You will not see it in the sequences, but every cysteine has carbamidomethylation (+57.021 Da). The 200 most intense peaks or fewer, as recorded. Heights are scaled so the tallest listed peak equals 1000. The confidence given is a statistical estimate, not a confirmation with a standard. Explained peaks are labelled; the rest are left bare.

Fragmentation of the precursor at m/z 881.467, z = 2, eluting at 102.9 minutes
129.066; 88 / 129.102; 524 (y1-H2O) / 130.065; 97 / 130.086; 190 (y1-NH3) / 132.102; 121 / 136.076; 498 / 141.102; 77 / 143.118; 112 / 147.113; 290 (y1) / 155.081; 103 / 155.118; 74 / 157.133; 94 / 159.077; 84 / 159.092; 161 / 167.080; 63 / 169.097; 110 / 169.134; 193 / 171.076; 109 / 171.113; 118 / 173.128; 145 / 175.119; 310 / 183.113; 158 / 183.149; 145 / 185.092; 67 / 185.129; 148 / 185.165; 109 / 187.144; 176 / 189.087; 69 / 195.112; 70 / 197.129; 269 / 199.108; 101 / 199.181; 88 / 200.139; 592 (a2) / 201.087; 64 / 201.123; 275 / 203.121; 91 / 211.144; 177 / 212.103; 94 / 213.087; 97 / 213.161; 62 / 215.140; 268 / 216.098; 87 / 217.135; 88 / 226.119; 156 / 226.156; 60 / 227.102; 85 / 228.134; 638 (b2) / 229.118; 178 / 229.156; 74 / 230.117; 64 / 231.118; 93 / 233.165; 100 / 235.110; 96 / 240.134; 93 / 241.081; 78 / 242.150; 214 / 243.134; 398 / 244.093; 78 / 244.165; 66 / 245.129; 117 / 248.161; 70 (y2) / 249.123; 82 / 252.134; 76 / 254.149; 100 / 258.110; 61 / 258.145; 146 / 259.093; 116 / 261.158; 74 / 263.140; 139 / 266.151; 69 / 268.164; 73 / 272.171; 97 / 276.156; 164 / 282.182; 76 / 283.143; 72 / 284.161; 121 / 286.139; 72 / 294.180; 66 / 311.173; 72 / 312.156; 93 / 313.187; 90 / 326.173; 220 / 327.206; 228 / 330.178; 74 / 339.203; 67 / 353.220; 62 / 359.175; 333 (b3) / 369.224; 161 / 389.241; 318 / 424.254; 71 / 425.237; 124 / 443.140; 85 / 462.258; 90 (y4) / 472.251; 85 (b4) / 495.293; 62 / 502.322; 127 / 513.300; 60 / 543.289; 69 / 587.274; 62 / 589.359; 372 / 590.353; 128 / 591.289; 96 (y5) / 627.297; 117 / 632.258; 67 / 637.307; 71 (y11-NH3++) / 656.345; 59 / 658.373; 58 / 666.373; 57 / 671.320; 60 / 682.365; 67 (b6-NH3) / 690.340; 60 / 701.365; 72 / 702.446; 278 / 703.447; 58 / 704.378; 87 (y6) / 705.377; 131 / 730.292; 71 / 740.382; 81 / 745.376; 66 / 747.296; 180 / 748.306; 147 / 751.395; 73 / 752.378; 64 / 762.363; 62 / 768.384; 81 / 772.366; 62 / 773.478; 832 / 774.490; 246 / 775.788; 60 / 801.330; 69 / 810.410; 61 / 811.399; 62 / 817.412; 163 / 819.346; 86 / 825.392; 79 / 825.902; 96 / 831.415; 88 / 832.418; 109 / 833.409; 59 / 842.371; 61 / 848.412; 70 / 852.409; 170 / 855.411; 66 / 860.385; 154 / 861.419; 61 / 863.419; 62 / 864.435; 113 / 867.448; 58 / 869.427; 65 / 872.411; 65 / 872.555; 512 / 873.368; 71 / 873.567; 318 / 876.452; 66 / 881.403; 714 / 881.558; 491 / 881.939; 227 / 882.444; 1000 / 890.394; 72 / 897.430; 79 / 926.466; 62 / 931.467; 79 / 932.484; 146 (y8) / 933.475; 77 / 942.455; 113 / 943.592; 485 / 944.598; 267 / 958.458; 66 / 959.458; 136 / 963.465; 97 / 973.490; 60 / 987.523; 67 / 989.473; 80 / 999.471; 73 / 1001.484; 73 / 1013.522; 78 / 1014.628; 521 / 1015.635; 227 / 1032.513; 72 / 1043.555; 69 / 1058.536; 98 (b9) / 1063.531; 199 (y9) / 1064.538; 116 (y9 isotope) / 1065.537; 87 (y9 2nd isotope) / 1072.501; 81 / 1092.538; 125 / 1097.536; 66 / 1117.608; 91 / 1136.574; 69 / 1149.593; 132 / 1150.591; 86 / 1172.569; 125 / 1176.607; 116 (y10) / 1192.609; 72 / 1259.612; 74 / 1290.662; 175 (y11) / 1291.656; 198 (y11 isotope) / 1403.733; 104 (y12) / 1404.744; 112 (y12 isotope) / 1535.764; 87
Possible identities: {"NIMINLMDILEVDTK": 0.99}
Modified residues: none; Molecular formula: C76H132N18O25S2; Intensity explained: 16%; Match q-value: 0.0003; Protein: Delta(24)-sterol reductase (DHCR24, Q15392); Measured neutral mass: 1760.919 Da

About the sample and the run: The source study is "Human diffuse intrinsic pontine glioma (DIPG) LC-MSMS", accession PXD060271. Species: Homo sapiens. The sample: material: cells; extract: anti-Flag immunoprecipitation. Digestion enzyme: trypsin. Instrument = Q Exactive HF; fragmentation = HCD.